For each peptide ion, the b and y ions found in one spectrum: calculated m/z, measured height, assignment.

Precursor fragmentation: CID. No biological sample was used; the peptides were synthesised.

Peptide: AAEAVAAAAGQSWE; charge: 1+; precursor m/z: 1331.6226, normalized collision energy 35
421.1718 4 y3
442.2296 17 b5
513.2667 41 b6
549.2303 3 y4
584.3038 106 b7
606.2518 9 y5
655.3409 296 b8
677.2889 81 y6
726.3781 416 b9
748.3260 145 y7
783.3995 209 b10
819.3632 119 y8
890.4003 136 y9
911.4581 322 b11
989.4687 52 y10
998.4902 435 b12
1060.5059 34 y11
1184.5695 999 b13
1189.5483 15 y12
1260.5854 9 y13

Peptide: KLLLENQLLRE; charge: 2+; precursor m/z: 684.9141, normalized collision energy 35
242.1863 46 b2
299.2021 1 b5++
304.1616 181 y2
355.2704 110 b3
356.2236 40 b6++
386.7192 2 y6++
417.2456 168 y3
420.2529 3 b7++
451.2405 40 y7++
468.3544 166 b4
476.7949 5 b8++
507.7826 16 y8++
530.3297 191 y4
533.3370 7 b9++
564.3246 29 y9++
597.3970 210 b5
611.3875 999 b10++
620.8666 137 y10++
658.3882 150 y5
711.4399 46 b6
772.4312 627 y6
839.4985 64 b7
901.4738 836 y7
952.5826 120 b8
1014.5579 765 y8
1065.6666 169 b9
1127.6418 863 y9
1221.7678 8 b10
1240.7260 409 y10

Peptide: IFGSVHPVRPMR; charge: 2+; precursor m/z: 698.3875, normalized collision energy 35
261.1598 51 b2
306.1594 30 y2
318.1812 36 b3
321.1739 2 b6++
369.7003 35 b7++
378.2209 49 y6++
403.2122 314 y3
405.2133 106 b4
419.2345 6 b8++
446.7503 207 y7++
496.2845 91 y8++
497.2851 38 b9++
504.2816 40 b5
539.8005 59 y9++
545.8115 17 b10++
559.3133 62 y4
568.3113 303 y10++
611.3317 56 b11++
641.3406 694 b6
641.8455 694 y11++
658.3817 38 y5
738.3933 999 b7
755.4345 536 y6
837.4617 80 b8
892.4934 158 y7
991.5618 44 y8
993.5629 318 b9
1078.5939 14 y9
1090.6156 7 b10
1135.6154 43 y10
1221.6561 337 b11
1282.6837 3 y11

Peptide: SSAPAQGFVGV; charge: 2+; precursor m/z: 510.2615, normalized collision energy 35
175.0713 112 b2
175.1077 112 y2
246.1084 83 b3
274.1761 161 y3
343.1612 26 b4
414.1983 112 b5
421.2445 154 y4
478.2660 999 y5
542.2569 652 b6
599.2784 30 b7
606.3246 193 y6
677.3617 26 y7
746.3468 218 b8
774.4145 396 y8
845.4152 260 b9
845.4516 260 y9
902.4366 235 b10

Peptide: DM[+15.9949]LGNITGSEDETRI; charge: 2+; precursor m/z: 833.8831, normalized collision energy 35
263.0696 54 b2
288.2030 32 y2
376.1537 52 b3
389.2507 82 y3
425.2010 8 y7++
433.1751 32 b4
504.2356 6 y9++
518.2933 61 y4
547.2181 84 b5
560.7776 8 y10++
633.3203 150 y5
646.3099 24 y12++
660.3021 405 b6
702.8519 146 y13++
761.3498 200 b7
762.3629 188 y6
768.3358 373 b14++
776.3696 119 y14++
818.3713 61 b8
849.3948 123 y7
905.4033 40 b9
906.4163 668 y8
1007.4640 999 y9
1034.4459 54 b10
1120.5481 222 y10
1149.4729 33 b11
1234.5909 98 y11
1278.5154 49 b12
1291.6124 190 y12
1379.5631 23 b13
1404.6965 91 y13

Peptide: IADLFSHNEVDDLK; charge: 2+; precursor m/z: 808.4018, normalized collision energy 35
260.1969 193 y2
300.1554 192 b3
375.2238 149 y3
413.2395 40 b4
416.7060 2 y7++
485.2354 34 y8++
490.2508 116 y4
514.2458 21 b9++
528.7515 66 y9++
560.3079 132 b5
563.7800 15 b10++
589.3192 127 y5
602.2856 112 y10++
621.2935 16 b11++
647.3399 23 b6
658.8277 473 y11++
678.8069 95 b12++
716.3412 446 y12++
718.3618 135 y6
735.3490 15 b13++
751.8597 231 y13++
784.3988 141 b7
832.4047 329 y7
898.4418 76 b8
969.4636 491 y8
1027.4844 199 b9
1056.4956 999 y9
1126.5527 217 b10
1203.5641 540 y10
1241.5797 409 b11
1316.6481 39 y11
1356.6067 922 b12
1431.6750 43 y12
1469.6907 284 b13
1502.7122 5 y13

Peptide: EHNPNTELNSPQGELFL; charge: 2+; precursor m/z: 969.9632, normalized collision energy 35
279.1703 12 y2
381.1517 29 b3
392.2544 22 y3
468.2145 1 b8++
478.2045 1 b4
521.2970 14 y4
525.2360 35 b9++
568.7520 2 b10++
578.3184 24 y5
592.2474 35 b5
617.2784 4 b11++
681.3077 17 b12++
693.2951 57 b6
706.3770 16 y6
709.8184 42 b13++
803.4298 659 y7
822.3376 973 b7
830.8817 457 b15++
890.4618 476 y8
904.4159 999 b16++
905.4420 68 y16++
935.4218 279 b8
1004.5048 181 y9
1049.4647 361 b9
1117.5887 231 y10
1136.4967 385 b10
1233.5494 10 b11
1246.6313 75 y11
1347.6791 62 y12
1361.6080 145 b12
1418.6295 35 b13
1461.7220 3 y13
1547.6721 119 b14
1558.7748 64 y14
1660.7561 36 b15
1672.8177 36 y15

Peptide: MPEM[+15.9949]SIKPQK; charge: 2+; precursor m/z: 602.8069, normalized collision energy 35
229.1005 56 b2
275.1714 128 y2
307.2052 29 y5++
350.7213 32 y6++
358.1431 115 b3
372.2242 504 y3
417.1984 48 b7++
424.2390 88 y7++
488.7602 526 y8++
500.3191 345 y4
505.1785 260 b4
529.7541 307 b9++
537.2866 999 y9++
592.2106 85 b5
613.4032 75 y5
700.4352 197 y6
705.2946 221 b6
833.3896 368 b7
847.4706 201 y7
930.4423 165 b8
976.5132 115 y8
1058.5009 689 b9
1073.5659 97 y9

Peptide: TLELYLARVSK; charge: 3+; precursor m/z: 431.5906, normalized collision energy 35
147.1128 2 y1
215.1390 140 b2
234.1448 1 y2
245.1608 1 y4++
280.6794 6 y5++
333.2133 2 y3
337.2214 10 y6++
344.1816 24 b3
418.7531 54 y7++
457.2657 6 b4
475.2951 108 y8++
480.7793 4 b8++
489.3144 2 y4
530.3135 1 b9++
539.8164 999 y9++
560.3515 4 y5
573.8295 2 b10++
596.3585 83 y10++
620.3290 2 b5
673.4355 3 y6
733.4131 2 b6
804.4502 1 b7
836.4988 3 y7
960.5513 1 b8

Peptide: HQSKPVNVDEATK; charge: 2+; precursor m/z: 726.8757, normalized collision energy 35
248.1605 133 y2
266.1248 304 b2
319.1976 68 y3
353.1568 65 b3
438.2271 13 y8++
448.2402 262 y4
481.2518 154 b4
486.7535 11 y9++
550.8010 22 y10++
563.2672 118 y5
567.7805 14 b10++
578.3045 10 b5
594.3170 46 y11++
603.2991 67 b11++
653.8229 102 b12++
658.3463 302 y12++
662.3356 148 y6
677.3729 60 b6
776.3785 67 y7
791.4158 46 b7
875.4469 25 y8
890.4843 75 b8
972.4996 999 y9
1005.5112 312 b9
1100.5946 214 y10
1134.5538 94 b10
1187.6266 818 y11
1205.5909 116 b11
1306.6385 31 b12
1315.6852 16 y12

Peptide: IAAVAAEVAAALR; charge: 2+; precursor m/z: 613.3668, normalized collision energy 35
175.1190 35 y1
185.1284 60 b2
256.1656 167 b3
288.2030 236 y2
355.2340 200 b4
359.2401 492 y3
365.2163 1 y7++
426.2711 210 b5
430.2773 990 y4
436.2534 8 y9++
485.7876 23 y10++
497.3082 222 b6
501.3144 626 y5
521.3062 83 y11++
556.8248 21 y12++
600.3828 233 y6
626.3508 231 b7
725.4192 383 b8
729.4254 470 y7
796.4564 819 b9
800.4625 821 y8
867.4935 412 b10
871.4996 999 y9
938.5306 319 b11
970.5680 160 y10
1041.6051 199 y11
1051.6146 265 b12
1112.6422 21 y12

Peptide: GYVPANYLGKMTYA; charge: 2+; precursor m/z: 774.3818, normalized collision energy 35
221.0921 11 b2
253.1183 63 y2
320.1605 65 b3
354.1660 27 y3
392.2071 7 y7++
417.2133 15 b4
485.2065 38 y4
488.2504 16 b5
532.2822 9 b10++
566.2788 24 y10++
602.2933 29 b6
613.3014 35 y5
614.8052 999 y11++
648.3263 93 b12++
664.3394 185 y12++
670.3229 135 y6
729.8579 504 b13++
745.8710 127 y13++
765.3566 493 b7
783.4069 58 y7
878.4407 59 b8
935.4622 33 b9
946.4703 25 y8
1060.5132 33 y9
1063.5571 52 b10
1131.5503 10 y10
1194.5975 73 b11
1228.6030 371 y11
1295.6453 190 b12
1327.6715 13 y12
1458.7086 1 b13

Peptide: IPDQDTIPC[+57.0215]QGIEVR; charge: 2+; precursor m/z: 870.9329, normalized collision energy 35
274.1874 19 y2
326.1711 20 b3
403.2299 19 y3
431.2160 3 y7++
454.2296 14 b4
516.3140 14 y4
536.2844 15 y9++
569.2566 51 b5
573.3355 58 y5
644.3217 6 y11++
670.3043 86 b6
701.3940 18 y6
708.3510 16 y12++
783.3883 187 b7
814.3909 272 y14++
861.4247 230 y7
880.4411 5 b8
958.4775 999 y8
1040.4717 6 b9
1071.5615 69 y9
1168.5303 19 b10
1172.6093 100 y10
1225.5518 11 b11
1287.6361 50 y11
1338.6359 17 b12
1415.6947 35 y12
1467.6785 18 b13
1530.7217 22 y13
1566.7468 16 b14

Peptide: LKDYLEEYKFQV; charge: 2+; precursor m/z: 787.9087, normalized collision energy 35
242.1863 55 b2
246.1448 26 y2
357.2133 119 b3
393.2133 97 y3
407.2107 18 y6++
446.2266 3 b7++
520.2766 121 b4
521.3082 299 y4
528.2740 11 y8++
591.8057 20 b9++
633.3607 272 b5
665.3399 103 b10++
667.3192 40 y10++
684.3715 390 y5
729.3692 999 b11++
731.3666 131 y11++
762.4033 295 b6
813.4141 293 y6
891.4458 292 b7
942.4567 505 y7
1054.5092 442 b8
1055.5408 391 y8
1182.6041 360 b9
1218.6041 236 y9
1329.6725 291 b10
1333.6311 463 y10
1457.7311 9 b11
1461.7261 1 y11